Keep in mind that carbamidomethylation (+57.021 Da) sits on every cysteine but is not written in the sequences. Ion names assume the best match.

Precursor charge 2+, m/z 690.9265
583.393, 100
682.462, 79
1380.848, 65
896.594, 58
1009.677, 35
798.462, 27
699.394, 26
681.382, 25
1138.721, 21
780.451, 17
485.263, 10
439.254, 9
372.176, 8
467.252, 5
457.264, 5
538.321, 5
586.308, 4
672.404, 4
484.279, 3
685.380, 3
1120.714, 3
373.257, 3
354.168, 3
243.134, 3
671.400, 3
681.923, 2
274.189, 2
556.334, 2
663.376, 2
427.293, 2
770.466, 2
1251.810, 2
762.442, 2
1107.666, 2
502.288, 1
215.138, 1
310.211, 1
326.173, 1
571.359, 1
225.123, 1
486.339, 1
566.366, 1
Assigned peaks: a2+ at 215.14, b2-H2O+ at 225.12, b2+ at 243.13, y2+ at 274.19, internal VPL at 310.21, b3-H2O+ at 354.17, b3+ at 372.18, y3+ at 373.26, internal LK(hib)V at 427.29, b7-H2O++ at 439.25, a4+ at 457.26, b4-H2O+ at 467.25, b4+ at 485.26, y4+ at 486.34, internal ELK(hib)V at 556.33, y5-NH3+ at 566.37, y5+ at 583.39, a5+ at 671.40, b5-H2O+ at 681.38, precursor-H2O++ at 681.92, y6+ at 682.46, b5+ at 699.39, a6+ at 770.47, b6-H2O+ at 780.45, b6+ at 798.46, y7+ at 896.59, y8+ at 1009.68, b9+ at 1107.67, y9-H2O+ at 1120.71, y9+ at 1138.72, y10+ at 1251.81, precursor+ at 1380.85
Peptide call: ELELK(hib)VPLVVR
How sure: 0.90
Mods: hydroxyisobutyrylation on K5; Molecular formula: C64H113N15O18; Precursor mass error: -0.3 ppm; Share of listed intensity explained: 95%; Backbone bonds with an ion: 9 of 10; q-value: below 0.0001; Protein: Succinate--CoA ligase [GDP-forming] subunit beta, mitochondrial (Suclg2, Q9Z2I8)

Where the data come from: The sample is from Mus musculus. Sample conditions: material: kidney. The digestion used trypsin. MS/MS acquired on timsTOF Pro. Multiply charged fragments may be listed at their singly charged m/z, since the data were charge-deconvoluted.